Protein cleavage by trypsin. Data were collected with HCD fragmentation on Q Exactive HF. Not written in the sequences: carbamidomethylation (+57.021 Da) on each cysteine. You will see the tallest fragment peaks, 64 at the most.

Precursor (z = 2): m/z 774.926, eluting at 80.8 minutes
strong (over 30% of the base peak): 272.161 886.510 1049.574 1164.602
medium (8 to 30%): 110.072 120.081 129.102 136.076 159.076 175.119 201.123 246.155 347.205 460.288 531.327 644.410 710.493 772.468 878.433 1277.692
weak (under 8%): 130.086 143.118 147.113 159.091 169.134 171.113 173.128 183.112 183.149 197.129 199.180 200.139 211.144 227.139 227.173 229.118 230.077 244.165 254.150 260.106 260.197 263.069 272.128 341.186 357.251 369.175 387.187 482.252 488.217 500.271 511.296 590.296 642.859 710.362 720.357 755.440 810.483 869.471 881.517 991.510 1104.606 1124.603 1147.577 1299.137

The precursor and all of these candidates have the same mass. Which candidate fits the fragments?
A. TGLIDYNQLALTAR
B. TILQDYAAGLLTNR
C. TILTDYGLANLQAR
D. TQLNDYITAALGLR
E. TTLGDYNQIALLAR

A
b and y ions with a match: 14 for A, 1 for B, 2 for C, 1 for D and 2 for E.

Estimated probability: 99%
Fragment ions: 1164.60 -> y10, 272.16 -> b3, 1049.57 -> y9, 886.51 -> y8, 1277.69 -> y11, 531.33 -> y5, 644.41 -> y6, 175.12 -> y1, 772.47 -> y7, 136.08 -> Y immonium, 159.08 -> b2, 460.29 -> y4, 347.21 -> y3, 201.12 -> internal-ID-CO, 246.16 -> y2, 229.12 -> internal-ID, 1147.58 -> y10-NH3, 199.18 -> internal-LI-CO, 500.27 -> b5, 755.44 -> y7-NH3, 244.17 -> a3, 143.12 -> internal-GL-CO, 254.15 -> b3-H2O, 171.11 -> internal-GL, 227.17 -> internal-LI